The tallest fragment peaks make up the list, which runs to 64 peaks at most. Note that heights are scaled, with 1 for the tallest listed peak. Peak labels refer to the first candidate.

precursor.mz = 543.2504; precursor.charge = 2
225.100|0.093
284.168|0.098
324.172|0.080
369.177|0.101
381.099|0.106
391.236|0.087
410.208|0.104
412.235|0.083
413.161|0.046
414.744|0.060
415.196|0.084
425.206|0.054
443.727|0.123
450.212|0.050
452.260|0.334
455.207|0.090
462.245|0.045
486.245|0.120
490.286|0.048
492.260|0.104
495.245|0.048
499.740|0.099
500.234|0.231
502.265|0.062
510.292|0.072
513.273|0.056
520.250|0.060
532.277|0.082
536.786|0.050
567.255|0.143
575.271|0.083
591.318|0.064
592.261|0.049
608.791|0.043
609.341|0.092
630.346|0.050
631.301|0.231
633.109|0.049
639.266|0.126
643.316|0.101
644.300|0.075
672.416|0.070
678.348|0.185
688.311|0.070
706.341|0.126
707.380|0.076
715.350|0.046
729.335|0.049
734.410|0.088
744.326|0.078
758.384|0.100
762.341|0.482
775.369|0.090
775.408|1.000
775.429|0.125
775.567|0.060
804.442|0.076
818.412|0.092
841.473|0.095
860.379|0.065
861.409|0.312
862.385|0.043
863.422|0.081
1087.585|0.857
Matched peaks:
| m/z | ion |
|---|---|
| 225.100 | b2 |
| 324.172 | b3 |
| 455.207 | b4 |
| 499.740 | y8^2 |
| 592.261 | b5 |
| 631.301 | y5 |
| 744.326 | y6-H2O |
| 762.341 | y6 |
| 861.409 | y7 |
Shortlist:
#1 SHVMHMTSR [0.98]
Modifications: none
Monoisotopic mass: 1084.4906 Da
Explained intensity: 19%
Backbone bonds with an ion: 5 of 8
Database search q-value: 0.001
Protein's organism: Akkermansia muciniphila
Observed mass: 1084.486 Da
Stretches of unproven order: M6-R9

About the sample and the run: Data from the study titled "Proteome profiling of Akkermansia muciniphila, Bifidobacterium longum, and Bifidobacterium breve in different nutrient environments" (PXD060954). organism=Akkermansia muciniphila ATCC BAA-835. Sample details: strain: ATCC BAA-835; treatment: monoculture; medium: BHI base medium; material: cell pellet; time: 24 h. Proteolysis was carried out with trypsin. The mass spectrometer was timsTOF Pro.